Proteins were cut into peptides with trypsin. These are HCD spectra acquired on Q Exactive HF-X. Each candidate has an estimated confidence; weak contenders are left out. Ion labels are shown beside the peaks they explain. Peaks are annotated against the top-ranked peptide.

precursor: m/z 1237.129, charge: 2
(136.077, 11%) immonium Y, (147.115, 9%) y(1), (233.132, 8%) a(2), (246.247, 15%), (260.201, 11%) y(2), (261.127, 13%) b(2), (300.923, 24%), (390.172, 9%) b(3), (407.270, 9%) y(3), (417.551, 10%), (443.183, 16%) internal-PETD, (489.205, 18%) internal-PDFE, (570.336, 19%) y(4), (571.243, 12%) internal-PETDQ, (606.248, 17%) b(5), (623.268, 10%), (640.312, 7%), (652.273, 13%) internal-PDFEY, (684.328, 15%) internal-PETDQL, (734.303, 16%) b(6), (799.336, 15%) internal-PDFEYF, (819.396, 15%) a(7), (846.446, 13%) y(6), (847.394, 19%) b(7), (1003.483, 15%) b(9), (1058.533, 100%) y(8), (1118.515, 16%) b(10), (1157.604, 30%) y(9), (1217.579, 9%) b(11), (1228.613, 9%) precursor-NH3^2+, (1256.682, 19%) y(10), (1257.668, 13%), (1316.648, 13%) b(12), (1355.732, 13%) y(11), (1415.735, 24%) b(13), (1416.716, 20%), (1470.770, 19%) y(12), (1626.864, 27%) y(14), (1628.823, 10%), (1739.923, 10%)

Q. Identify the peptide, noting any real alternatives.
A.
  YPETDQLGVDVVVPDFEYFIK, 98%

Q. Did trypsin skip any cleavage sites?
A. Zero missed sites.

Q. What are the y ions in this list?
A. y1, y2, y3, y4, y6, y8, y9, y10, y11, y12 and y14.